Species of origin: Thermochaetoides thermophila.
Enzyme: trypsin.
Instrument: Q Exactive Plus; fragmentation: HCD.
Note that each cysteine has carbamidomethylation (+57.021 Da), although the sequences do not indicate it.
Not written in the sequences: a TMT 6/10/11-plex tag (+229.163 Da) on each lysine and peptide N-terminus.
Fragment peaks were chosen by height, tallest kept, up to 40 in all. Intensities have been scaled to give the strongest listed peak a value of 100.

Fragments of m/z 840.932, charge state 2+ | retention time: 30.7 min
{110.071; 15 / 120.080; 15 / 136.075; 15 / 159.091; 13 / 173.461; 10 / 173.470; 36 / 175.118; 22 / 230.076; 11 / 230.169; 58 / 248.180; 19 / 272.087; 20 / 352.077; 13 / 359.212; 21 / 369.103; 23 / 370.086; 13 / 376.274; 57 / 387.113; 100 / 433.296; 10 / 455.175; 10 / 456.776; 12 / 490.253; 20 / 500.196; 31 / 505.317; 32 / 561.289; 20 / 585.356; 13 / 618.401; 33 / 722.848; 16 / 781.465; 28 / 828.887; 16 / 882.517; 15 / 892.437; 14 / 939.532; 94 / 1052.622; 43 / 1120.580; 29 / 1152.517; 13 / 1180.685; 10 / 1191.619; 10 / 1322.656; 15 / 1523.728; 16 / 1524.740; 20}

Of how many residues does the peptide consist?
12 residues in total.

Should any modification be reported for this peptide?
No modifications to list.

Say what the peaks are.
m/z 175.118: y1
m/z 1120.580: y9
m/z 1191.619: y10
m/z 1322.656: y11
m/z 359.212: b1
m/z 490.253: b2
m/z 561.289: b3
m/z 892.437: b6
m/z 1152.517: b8
m/z 136.075: imm. Y
m/z 230.169: tag ion

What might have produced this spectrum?
1) EMAPYAMELLQR, 0.99

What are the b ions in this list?
b1, b2, b3, b6 and b8.

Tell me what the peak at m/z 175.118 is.
The m/z 175.118 peak is y1, meaning the last residue (R), charge 1+.

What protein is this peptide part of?
Importin N-terminal domain-containing protein (CTHT_0068110, G0SGZ5, Chaetomium thermophilum), residues 786 to 797.

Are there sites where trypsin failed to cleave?
Zero.